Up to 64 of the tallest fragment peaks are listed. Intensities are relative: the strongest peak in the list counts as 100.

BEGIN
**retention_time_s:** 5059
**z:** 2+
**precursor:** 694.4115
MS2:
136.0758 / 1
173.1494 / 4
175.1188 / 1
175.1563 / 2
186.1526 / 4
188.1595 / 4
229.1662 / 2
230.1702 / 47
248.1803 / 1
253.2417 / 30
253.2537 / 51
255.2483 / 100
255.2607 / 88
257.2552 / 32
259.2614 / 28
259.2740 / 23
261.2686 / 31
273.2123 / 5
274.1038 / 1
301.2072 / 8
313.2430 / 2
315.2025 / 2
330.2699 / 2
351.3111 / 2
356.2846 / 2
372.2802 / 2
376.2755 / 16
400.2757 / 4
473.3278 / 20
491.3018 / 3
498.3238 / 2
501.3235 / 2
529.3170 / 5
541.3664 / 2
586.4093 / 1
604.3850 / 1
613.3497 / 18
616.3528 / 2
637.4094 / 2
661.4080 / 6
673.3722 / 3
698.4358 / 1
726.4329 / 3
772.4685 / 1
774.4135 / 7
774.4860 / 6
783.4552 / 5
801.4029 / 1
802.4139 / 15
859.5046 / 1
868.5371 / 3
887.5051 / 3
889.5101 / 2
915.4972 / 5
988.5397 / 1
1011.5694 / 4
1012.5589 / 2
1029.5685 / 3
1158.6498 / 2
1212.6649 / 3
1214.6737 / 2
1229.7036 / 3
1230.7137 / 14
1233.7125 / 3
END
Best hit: [TMT6plex]-AVESGEIPK[TMT6plex] (0.90)
PTMs: a TMT 6/10/11-plex tag on the N-terminus and a TMT 6/10/11-plex tag on K9
Calculated mass: 1386.8124 Da
Bonds covered: 8 of 8
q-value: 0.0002
Protein: COP9 signalosome complex subunit 6 (MGAL_10B013693, A0A8B6CPB5)
Position in protein: 235-243
Observed mass: 1386.808 Da
Residues whose order the peaks leave open: none
Labelled peaks:
m/z 230.17: cleaved tag
m/z 473.33: y2
m/z 376.28: y1
m/z 802.41: b6
m/z 301.21: b1
m/z 774.41: a6
m/z 529.32: b3
m/z 915.50: b7
m/z 273.21: a1
m/z 400.28: b2
m/z 673.37: b5
m/z 887.51: a7
m/z 1012.56: b8
m/z 372.28: a2
m/z 501.32: a3
m/z 616.35: b4
m/z 586.41: y3
m/z 859.50: y6
m/z 772.47: y5

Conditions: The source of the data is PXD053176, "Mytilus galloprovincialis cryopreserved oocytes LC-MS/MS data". Species sampled: Mytilus galloprovincialis. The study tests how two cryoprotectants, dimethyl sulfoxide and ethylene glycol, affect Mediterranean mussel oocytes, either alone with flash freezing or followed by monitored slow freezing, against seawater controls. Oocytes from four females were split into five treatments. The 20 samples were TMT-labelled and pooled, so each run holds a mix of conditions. Recorded for this sample: material: oocytes; multiplexed conditions: seawater control, DMSO 1.5 M, ethylene glycol 1.5 M, each cryoprotectant with flash freezing or monitored slow freezing; fraction: 3. The digesting enzyme was trypsin. The spectra were recorded on LTQ Orbitrap Elite.